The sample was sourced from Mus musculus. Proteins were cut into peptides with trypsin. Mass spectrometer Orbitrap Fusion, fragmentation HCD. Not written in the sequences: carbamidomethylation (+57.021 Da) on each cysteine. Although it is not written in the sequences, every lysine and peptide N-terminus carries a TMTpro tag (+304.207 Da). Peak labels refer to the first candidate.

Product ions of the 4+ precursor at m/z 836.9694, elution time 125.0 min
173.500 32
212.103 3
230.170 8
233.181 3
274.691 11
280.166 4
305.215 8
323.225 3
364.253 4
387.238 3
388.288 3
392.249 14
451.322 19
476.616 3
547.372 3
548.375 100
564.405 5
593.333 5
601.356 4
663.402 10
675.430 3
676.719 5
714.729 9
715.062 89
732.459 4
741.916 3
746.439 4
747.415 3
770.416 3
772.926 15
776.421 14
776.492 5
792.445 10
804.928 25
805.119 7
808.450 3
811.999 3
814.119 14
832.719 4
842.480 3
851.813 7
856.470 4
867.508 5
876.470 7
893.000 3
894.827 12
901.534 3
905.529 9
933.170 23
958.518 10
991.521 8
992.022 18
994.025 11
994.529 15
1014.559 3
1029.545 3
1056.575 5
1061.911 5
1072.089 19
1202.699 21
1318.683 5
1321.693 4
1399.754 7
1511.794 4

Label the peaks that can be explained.
mz,ion
451.322,y1
548.375,y2
274.691,y2 2+
663.402,y3
792.445,y4
905.529,y5
1202.699,y8
392.249,b1
746.439,b5
958.518,b7
901.534,b12 2+
601.356,b12 3+
676.719,b14 3+
1072.089,b15 2+
715.062,b15 3+
747.415,b16 3+
776.421,b17 3+
814.119,b18 3+
851.813,b19 3+
894.827,b20 3+
933.170,b21 3+
364.253,a1
832.719,precursor-NH3 4+
305.215,tag ion

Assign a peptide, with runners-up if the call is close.
SPLGSPDRPSAKPEDPSLLEDPK [0.99]

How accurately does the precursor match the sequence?
Calc. m/z 836.9684, error +1.2 ppm.

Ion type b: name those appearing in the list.
b1, b5, b7, b12, b14, b15, b16, b17, b18, b19, b20 and b21.

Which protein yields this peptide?
Aldose reductase-related protein 2 (Akr1b8, P45377), residues 211 to 233.

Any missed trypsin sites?
None present.